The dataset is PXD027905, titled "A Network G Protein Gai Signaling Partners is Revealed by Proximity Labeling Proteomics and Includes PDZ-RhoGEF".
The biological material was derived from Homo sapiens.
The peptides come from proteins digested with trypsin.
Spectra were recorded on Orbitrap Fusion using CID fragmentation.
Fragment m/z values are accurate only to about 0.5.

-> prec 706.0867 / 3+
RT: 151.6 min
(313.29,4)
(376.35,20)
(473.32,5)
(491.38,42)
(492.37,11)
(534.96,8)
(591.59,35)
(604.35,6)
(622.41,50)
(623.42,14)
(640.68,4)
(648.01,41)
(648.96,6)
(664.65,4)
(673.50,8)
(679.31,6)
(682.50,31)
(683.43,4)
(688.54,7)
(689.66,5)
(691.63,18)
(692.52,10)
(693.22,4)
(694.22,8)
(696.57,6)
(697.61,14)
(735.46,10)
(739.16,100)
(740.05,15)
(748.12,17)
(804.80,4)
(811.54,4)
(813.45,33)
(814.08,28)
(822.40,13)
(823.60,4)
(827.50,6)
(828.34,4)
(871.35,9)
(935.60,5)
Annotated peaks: 376.35: y1+, 491.38: y2+, 622.41: y3+, 735.46: y4+, 935.60: y6+, 827.50: b5+, 534.96: b7++, 591.59: b8++, 648.01: b9++, 691.63: b10++, 748.12: b11++, 813.45: b12++, 604.35: y3-H2O+, 682.50: b10-H2O++, 739.16: b11-H2O++, 822.40: y5+ or y12++, 871.35: b13++ or y13-H2O++, 492.37: y2+ isotope, 623.42: y3+ isotope, 828.34: b5+ isotope
Proposed peptide: (tmt)-QDQLILQIISLMDK(tmt) (0.99)
PTMs: a TMT 6/10/11-plex tag on the N-terminus and a TMT 6/10/11-plex tag on K14 | Bonds covered: 8 of 13 | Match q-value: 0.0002 | Protein: Phosphatidylinositol 3-kinase catalytic subunit type 3 (PIK3C3, Q8NEB9) | Taxon: Homo sapiens | Precursor neutral mass: 2115.238 Da | Residues whose order the peaks leave open: Q1-I5, L6-Q7